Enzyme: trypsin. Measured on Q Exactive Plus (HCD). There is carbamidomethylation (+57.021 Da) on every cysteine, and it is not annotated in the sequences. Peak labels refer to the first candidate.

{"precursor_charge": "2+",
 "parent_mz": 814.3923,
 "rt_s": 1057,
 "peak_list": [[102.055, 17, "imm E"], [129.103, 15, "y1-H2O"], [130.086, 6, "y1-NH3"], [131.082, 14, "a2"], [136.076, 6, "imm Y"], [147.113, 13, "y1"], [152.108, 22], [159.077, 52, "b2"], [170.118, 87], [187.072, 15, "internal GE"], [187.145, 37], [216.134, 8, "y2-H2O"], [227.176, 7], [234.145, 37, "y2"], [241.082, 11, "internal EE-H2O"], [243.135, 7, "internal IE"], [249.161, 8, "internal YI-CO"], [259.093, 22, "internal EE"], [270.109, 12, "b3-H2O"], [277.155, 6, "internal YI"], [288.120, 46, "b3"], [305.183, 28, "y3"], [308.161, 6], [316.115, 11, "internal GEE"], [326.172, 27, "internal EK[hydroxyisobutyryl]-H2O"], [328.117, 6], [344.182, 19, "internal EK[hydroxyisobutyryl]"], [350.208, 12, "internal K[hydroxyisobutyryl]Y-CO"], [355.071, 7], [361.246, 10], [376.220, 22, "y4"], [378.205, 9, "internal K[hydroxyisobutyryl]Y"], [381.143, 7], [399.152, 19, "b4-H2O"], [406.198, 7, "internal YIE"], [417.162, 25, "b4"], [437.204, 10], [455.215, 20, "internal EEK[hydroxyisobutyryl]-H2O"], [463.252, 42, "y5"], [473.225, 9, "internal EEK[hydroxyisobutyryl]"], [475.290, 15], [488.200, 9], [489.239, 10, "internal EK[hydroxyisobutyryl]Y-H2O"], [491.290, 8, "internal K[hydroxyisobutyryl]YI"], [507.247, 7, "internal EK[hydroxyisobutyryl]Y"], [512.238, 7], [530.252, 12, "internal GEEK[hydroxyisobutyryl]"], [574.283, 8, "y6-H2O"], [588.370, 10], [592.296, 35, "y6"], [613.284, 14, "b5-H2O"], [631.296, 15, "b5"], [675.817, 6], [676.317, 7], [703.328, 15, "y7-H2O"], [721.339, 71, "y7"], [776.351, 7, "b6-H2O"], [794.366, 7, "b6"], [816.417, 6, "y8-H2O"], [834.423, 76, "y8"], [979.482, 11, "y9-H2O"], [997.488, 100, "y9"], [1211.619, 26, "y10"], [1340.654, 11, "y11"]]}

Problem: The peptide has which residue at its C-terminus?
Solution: The residue is lysine (K).

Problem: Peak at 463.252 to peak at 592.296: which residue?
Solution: Taking the difference yields 129.044, in agreement with glutamate (E), residue mass 129.043.

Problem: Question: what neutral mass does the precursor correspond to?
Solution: The expression (m/z − 1.00728) × 2 evaluates to 1626.770 Da.

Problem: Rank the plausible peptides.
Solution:
  TGEEK[hydroxyisobutyryl]YIEESAASK (probable)

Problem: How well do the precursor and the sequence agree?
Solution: +4.7 ppm, based on a calculated m/z of 814.3885.

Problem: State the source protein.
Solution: Mitochondrial proton/calcium exchanger protein (Letm1, Q9Z2I0), residues 592 to 605.

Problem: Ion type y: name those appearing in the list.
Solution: y1, y2, y3, y4, y5, y6, y7, y8, y9, y10 and y11.